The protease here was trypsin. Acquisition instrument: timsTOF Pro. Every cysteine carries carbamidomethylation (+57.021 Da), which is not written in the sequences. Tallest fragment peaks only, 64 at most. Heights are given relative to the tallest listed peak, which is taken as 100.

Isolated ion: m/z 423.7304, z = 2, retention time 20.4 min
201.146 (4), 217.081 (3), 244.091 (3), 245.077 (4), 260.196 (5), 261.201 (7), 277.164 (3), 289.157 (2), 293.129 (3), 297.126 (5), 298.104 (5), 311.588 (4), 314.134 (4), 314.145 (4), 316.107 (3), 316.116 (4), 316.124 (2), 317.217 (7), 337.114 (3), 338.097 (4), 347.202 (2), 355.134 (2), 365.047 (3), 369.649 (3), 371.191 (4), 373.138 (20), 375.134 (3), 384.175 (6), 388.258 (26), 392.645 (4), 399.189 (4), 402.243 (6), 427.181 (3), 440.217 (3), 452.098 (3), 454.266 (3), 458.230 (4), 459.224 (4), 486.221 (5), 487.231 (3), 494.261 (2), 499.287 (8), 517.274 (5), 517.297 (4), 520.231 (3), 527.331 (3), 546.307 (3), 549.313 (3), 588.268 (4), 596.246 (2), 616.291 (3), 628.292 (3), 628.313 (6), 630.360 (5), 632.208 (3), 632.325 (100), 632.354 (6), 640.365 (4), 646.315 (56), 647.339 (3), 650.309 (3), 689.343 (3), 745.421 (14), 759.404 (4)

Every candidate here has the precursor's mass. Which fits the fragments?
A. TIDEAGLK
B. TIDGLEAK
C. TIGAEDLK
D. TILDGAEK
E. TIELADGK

A fits best. b and y ions matched to peaks: 6 for A, 3 for B, 3 for C, 2 for D and 2 for E.

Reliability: very strong, 98%
Assignments: 260.196 y2, 317.217 y3, 388.258 y4, 517.297 y5, 632.325 y6, 745.421 y7, 499.287 y5-H2O, 298.104 int DEA-H2O, 316.116 int DEA, 371.191 int EAGL, 373.138 int DEAG